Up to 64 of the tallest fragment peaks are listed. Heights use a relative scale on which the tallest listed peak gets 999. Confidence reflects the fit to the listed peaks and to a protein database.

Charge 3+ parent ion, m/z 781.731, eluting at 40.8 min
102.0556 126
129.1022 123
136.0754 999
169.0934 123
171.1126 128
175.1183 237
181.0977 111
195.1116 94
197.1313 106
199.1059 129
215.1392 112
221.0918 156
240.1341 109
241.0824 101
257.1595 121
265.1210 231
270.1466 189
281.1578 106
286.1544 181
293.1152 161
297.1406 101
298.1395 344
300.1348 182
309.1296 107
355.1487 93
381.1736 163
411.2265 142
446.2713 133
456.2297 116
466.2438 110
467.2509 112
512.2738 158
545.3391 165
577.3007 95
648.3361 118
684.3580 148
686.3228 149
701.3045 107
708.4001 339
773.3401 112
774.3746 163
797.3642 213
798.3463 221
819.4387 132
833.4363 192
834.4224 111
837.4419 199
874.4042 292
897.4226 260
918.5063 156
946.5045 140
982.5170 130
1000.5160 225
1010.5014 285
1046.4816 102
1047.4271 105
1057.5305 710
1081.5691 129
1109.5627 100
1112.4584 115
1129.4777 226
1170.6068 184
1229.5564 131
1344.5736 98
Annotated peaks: 136.0754 [Imm-Y] | 1057.5305 [y9+] | 708.4001 [y6+] | 1010.5014 [b9+] | 897.4226 [b8+] | 175.1183 [y1+] | 1000.5160 [y8+] | 837.4419 [y7+] | 1170.6068 [y10+] | 545.3391 [y5+] | 946.5045 [b9-CH4SO+] | 446.2713 [y4+] | 819.4387 [y7-H2O+] | 982.5170 [a9+] | 102.0556 [Imm-E] | 257.1595 [y2-NH3+] | 701.3045 [int(PRM(ox)DAN)] | 197.1313 [b2+] | 577.3007 [y10-NH3++]
Possible identities:
1) VPPRM(ox)DANLYLGYEYVTAVR: firm
Modifications: oxidation on M5
Elemental formula: C106H163N27O31S
Monoisotopic mass: 2342.1729 Da
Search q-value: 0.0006
Neutral mass: 2342.171 Da
Order not fixed by the main ion series: V1-P2, P3-N8, T17-V19

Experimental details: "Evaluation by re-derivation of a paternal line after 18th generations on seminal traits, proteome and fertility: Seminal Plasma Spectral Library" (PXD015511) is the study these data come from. Organism: Oryctolagus cuniculus. Recorded for this sample: strain: paternal line R; material: seminal plasma; extract: 1D SDS-PAGE gel slices, in-gel trypsin digest. Enzymatic digestion was performed using trypsin. Instrument: TripleTOF 5600.